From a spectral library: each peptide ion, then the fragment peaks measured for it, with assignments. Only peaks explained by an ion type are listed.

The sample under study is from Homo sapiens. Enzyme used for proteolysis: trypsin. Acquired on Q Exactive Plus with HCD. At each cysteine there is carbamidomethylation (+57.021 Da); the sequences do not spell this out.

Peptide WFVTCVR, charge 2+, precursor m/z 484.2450
mz[120.08] = 43 [F immonium], mz[159.09] = 71 [W immonium], mz[173.13] = 6 [int VT-CO], mz[175.12] = 28 [y1], mz[201.12] = 8 [int VT]
mz[274.19] = 5 [y2], mz[306.16] = 44 [a2], mz[334.15] = 14 [b2], mz[417.19] = 5 [y3-NH3], mz[434.22] = 8 [y3]
mz[518.24] = 5 [y4-NH3], mz[535.27] = 49 [y4], mz[634.33] = 100 [y5], mz[781.40] = 77 [y6]
Estimated confidence: confident

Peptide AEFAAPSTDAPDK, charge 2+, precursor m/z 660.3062
mz[120.08] = 60 [F immonium], mz[129.10] = 22 [y1-H2O], mz[143.08] = 22 [int AA], mz[147.11] = 15 [y1], mz[173.09] = 26 [a2]
mz[185.09] = 13 [int PS], mz[191.12] = 13 [int FA-CO], mz[201.09] = 50 [b2], mz[213.09] = 8 [int PD], mz[219.11] = 25 [int FA]
mz[330.14] = 6 [b3-H2O], mz[348.16] = 26 [b3], mz[359.19] = 39 [y3], mz[401.17] = 6 [int PSTD], mz[415.70] = 17 [y8²⁺]
mz[419.19] = 18 [b4], mz[430.23] = 14 [y4], mz[472.20] = 12 [int PSTDA], mz[830.39] = 100 [y8], mz[901.42] = 35 [y9]
mz[972.46] = 7 [y10], mz[1119.52] = 7 [y11]
Estimated confidence: confident

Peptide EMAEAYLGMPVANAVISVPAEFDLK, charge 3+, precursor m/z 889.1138
mz[120.08] = 24 [F immonium], mz[136.08] = 15 [Y immonium], mz[147.11] = 6 [y1], mz[169.10] = 5 [int PA], mz[169.13] = 20 [int PV-CO]
mz[186.09] = 11 [int AN], mz[197.13] = 14 [int PV], mz[201.09] = 10 [int AE], mz[213.16] = 11 [int VI], mz[233.09] = 13 [a2]
mz[260.20] = 6 [y2], mz[261.09] = 5 [b2], mz[268.17] = 15 [int PVA], mz[272.12] = 13 [int AEA], mz[285.15] = 5 [int VAN]
mz[298.14] = 14 [int PAE], mz[332.13] = 10 [b3], mz[375.22] = 6 [y3], mz[382.21] = 18 [int PVAN], mz[443.16] = 7 [b4-H2O]
mz[453.24] = 24 [int PVANA], mz[461.17] = 6 [b4], mz[514.20] = 16 [b5-H2O], mz[532.21] = 10 [b5], mz[552.31] = 9 [int PVANAV]
mz[560.24] = 33 [int PAEFD], mz[819.42] = 100 [y7], mz[865.37] = 13 [b8], mz[918.49] = 21 [y8], mz[996.41] = 15 [b9]
mz[1005.52] = 46 [y9], mz[1118.61] = 42 [y10], mz[1217.69] = 9 [y11]
Estimated confidence: confident

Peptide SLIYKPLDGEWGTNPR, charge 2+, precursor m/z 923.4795
mz[136.08] = 9 [Y immonium], mz[173.13] = 6 [a2], mz[175.12] = 16 [y1], mz[201.12] = 25 [b2], mz[216.10] = 40 [int TN]
mz[272.17] = 5 [y2], mz[292.16] = 25 [int YK], mz[314.21] = 23 [b3], mz[685.35] = 19 [y12²⁺], mz[916.43] = 20 [y8]
mz[1031.45] = 8 [y9], mz[1241.60] = 100 [y11]
Estimated confidence: confident

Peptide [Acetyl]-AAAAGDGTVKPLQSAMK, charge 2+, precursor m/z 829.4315
mz[129.10] = 47 [y1-H2O], mz[130.09] = 19 [y1-NH3], mz[147.11] = 36 [y1], mz[157.10] = 12 [a2], mz[185.09] = 85 [b2]
mz[256.13] = 100 [b3], mz[278.15] = 17 [y2], mz[327.17] = 36 [b4], mz[701.87] = 11 [y14²⁺], mz[774.42] = 51 [y7]
mz[902.51] = 37 [y8], mz[1274.69] = 12 [y12], mz[1331.69] = 19 [y13]
Estimated confidence: confident